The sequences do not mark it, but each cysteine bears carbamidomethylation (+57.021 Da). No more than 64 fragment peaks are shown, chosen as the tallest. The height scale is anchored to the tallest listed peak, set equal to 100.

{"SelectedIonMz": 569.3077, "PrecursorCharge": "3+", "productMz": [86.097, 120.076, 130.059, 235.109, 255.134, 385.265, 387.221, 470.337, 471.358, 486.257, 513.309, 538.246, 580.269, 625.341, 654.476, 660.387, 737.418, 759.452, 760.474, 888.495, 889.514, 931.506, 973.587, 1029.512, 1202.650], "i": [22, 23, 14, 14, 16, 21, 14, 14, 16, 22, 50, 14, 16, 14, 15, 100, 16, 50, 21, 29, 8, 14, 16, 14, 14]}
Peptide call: GLFSVWQEVFQLPR (prob. 90%)
Formula: C82H120N20O20
Precursor error: +1.5 ppm
Share of listed intensity explained: 51%
Cleavages seen: 5 of 13
Protein: Chromosome transmission fidelity protein 18 homolog (CHTF18, Q8WVB6)
Protein positions: 585-598
Organism: Homo sapiens
What each peak is:
y5 660.387
y4 513.309
y6 759.452
y7 888.495
immonium L/I 86.097
internal FS 235.109
b9-NH3 1029.512
y9 1202.650

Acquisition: Sample source (organism): Homo sapiens. Cleavage enzyme: trypsin. For these measurements the instrument was TripleTOF 5600.